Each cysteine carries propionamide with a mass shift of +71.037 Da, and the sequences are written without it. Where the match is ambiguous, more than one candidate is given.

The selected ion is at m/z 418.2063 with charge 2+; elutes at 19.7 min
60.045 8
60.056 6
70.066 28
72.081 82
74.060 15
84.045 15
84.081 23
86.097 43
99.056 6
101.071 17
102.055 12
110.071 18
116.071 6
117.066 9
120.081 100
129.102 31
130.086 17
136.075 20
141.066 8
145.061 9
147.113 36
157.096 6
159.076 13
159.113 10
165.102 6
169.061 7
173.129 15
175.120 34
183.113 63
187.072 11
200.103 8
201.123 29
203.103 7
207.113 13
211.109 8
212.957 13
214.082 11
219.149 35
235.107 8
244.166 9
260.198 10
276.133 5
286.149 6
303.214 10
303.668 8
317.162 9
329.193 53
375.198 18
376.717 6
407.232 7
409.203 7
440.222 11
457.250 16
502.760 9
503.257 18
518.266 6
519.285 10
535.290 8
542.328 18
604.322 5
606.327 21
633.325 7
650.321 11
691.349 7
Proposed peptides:
1. GSSFQPGR (confidence 98%)
Chemical formula: C35H54N12O12 | Calculated monoisotopic mass: 834.3984 Da | Mass error: -0.4 ppm | Explained intensity: 30% | Cleavages seen: 5 of 7 | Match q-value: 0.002 | From protein: Exocyst complex component 2 (EXOC2, E1BDW9) | Residues: 430-437 | Taxon: Bos taurus | Observed mass: 834.398 Da
Peak annotations:
60.045 8 imm S
60.056 6 unassigned
70.066 28 imm P
72.081 82 unassigned
74.060 15 unassigned
84.045 15 imm Q-17
84.081 23 unassigned
86.097 43 unassigned
99.056 6 unassigned
101.071 17 imm Q
102.055 12 unassigned
110.071 18 unassigned
116.071 6 unassigned
117.066 9 a2
120.081 100 imm F
129.102 31 unassigned
130.086 17 unassigned
136.075 20 unassigned
141.066 8 unassigned
145.061 9 b2
147.113 36 unassigned
157.096 6 unassigned
159.076 13 unassigned
159.113 10 unassigned
165.102 6 unassigned
169.061 7 unassigned
173.129 15 unassigned
175.120 34 y1
183.113 63 unassigned
187.072 11 unassigned
200.103 8 unassigned
201.123 29 unassigned
203.103 7 unassigned
207.113 13 unassigned
211.109 8 unassigned
212.957 13 unassigned
214.082 11 b3-18
219.149 35 unassigned
235.107 8 unassigned
244.166 9 unassigned
260.198 10 unassigned
276.133 5 unassigned
286.149 6 unassigned
303.214 10 unassigned
303.668 8 unassigned
317.162 9 unassigned
329.193 53 y3
375.198 18 unassigned
376.717 6 unassigned
407.232 7 unassigned
409.203 7 parent-18^2+
440.222 11 y4-17
457.250 16 y4
502.760 9 unassigned
503.257 18 unassigned
518.266 6 unassigned
519.285 10 unassigned
535.290 8 unassigned
542.328 18 unassigned
604.322 5 y5
606.327 21 unassigned
633.325 7 unassigned
650.321 11 unassigned
691.349 7 y6

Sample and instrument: The sample under study is from Bos taurus. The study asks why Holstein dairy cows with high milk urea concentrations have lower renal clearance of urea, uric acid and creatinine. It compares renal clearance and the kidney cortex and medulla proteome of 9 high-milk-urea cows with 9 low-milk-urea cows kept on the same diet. Cleaved with trypsin. Spectra were acquired on Q Exactive HF.